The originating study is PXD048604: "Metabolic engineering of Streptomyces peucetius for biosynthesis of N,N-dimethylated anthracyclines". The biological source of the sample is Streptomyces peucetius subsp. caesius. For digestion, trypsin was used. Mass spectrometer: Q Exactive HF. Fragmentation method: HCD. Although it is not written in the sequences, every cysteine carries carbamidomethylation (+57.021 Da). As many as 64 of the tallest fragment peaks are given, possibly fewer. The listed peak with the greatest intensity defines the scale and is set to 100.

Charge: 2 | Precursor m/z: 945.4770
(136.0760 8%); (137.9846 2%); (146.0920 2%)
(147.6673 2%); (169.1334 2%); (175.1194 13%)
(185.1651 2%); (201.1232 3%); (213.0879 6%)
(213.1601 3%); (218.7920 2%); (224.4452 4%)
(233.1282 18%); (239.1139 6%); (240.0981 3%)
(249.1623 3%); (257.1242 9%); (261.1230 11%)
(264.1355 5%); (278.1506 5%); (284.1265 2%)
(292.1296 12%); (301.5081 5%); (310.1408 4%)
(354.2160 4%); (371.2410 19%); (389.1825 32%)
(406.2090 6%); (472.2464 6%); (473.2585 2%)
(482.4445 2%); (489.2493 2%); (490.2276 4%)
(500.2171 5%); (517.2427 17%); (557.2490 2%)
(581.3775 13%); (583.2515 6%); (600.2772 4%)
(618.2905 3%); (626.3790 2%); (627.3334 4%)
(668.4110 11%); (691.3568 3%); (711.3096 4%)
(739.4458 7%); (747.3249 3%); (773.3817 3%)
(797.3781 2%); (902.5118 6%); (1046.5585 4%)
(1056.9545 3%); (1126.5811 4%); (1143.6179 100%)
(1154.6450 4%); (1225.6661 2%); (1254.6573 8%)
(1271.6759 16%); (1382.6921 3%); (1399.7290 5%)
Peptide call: (+42.01)-STPYQQPGSYASPIPVR, 99%
Elemental formula: C85H128N22O27
Precursor mass error: +4.0 ppm
Cleavages seen: 10 of 16
Order not shown by the fragments: S1-Y4, G8-S9, P13-I14, P15-V16
Explained peaks:
ion	m/z
y1	175.1194
y3	371.2410
y5	581.3775
y6	668.4110
y7	739.4458
y8	902.5118
y10	1046.5585
y11	1143.6179
y12	1271.6759
y13	1399.7290
b6	747.3249
y3-NH3	354.2160
y11-NH3	1126.5811
y12-NH3	1254.6573
y12-H2O 2+	627.3334
b2-H2O	213.0879
b3-H2O	310.1408
internal PY-CO	233.1282
internal QQ	257.1242
internal PY	261.1230
internal YQ-CO	264.1355
internal YQ	292.1296
internal PYQ	389.1825
internal TPYQ	490.2276
internal PYQQ	517.2427
Imm-Y	136.0760